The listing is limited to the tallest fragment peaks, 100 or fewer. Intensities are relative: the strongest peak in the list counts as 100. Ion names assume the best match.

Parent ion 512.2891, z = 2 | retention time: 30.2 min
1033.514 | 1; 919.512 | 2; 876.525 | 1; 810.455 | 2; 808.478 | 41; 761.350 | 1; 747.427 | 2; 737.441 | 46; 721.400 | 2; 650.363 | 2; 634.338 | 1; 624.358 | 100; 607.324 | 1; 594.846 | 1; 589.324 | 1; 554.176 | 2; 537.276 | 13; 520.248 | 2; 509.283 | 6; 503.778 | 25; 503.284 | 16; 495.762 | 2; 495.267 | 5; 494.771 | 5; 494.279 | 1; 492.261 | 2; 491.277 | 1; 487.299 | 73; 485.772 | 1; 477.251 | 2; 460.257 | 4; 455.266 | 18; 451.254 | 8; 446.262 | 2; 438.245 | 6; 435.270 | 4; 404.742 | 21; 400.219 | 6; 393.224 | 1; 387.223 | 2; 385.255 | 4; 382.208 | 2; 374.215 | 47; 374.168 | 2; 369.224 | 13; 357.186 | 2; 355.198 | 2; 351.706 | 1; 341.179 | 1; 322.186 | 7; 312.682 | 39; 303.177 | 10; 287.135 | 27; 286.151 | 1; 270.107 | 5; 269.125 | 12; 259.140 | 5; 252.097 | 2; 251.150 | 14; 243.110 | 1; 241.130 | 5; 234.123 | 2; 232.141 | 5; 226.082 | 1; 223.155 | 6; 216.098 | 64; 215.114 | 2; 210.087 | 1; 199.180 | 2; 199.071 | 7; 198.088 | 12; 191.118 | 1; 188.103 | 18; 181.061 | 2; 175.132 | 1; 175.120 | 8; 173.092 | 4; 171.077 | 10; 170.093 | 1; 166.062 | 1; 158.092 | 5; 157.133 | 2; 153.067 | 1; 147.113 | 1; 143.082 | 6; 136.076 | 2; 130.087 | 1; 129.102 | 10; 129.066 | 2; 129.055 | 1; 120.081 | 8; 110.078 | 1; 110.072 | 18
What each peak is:
110.072	imm H
129.066	int. AG
143.082	int. AA
158.092	y(1)-NH3
173.092	int. TA
175.120	y(1)
188.103	a(2)
198.088	b(2)-H2O
199.071	b(2)-NH3
215.114	y(2)-NH3
216.098	b(2)
223.155	int. LH-CO
232.141	y(2)
251.150	int. LH
259.140	a(3)
269.125	b(3)-H2O
270.107	b(3)-NH3
286.151	y(3)-NH3
287.135	b(3)
303.177	y(3)
312.682	y(6)²⁺
322.186	int. ALH
357.186	y(4)-NH3
369.224	y(7)²⁺
374.215	y(4)
382.208	b(4)-H2O
393.224	int. HLAA
400.219	b(4)
404.742	y(8)²⁺
435.270	int. ALHL
446.262	y(9)-H2O²⁺
455.266	y(9)²⁺
487.299	y(5)
503.284	parent-H2O²⁺
503.778	parent-NH3²⁺
509.283	a(5)
520.248	b(5)-NH3
537.276	b(5)
624.358	y(6)
650.363	b(6)
721.400	b(7)
737.441	y(7)
808.478	y(8)
Possible sequences:
  NTALHLAAGR, secure, 99%
Mods: none | Theoretical neutral mass: 1022.5621 Da | Precursor error: +1.5 ppm | Cleavages seen: 9 of 9 | Protein: Ankyrin repeat and death domain-containing protein 1A (ANKDD1A, Q495B1) | Residues: 193-202 | Organism: Homo sapiens | Observed mass: 1022.564 Da

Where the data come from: This one is from Homo sapiens. Fragmentation | HCD.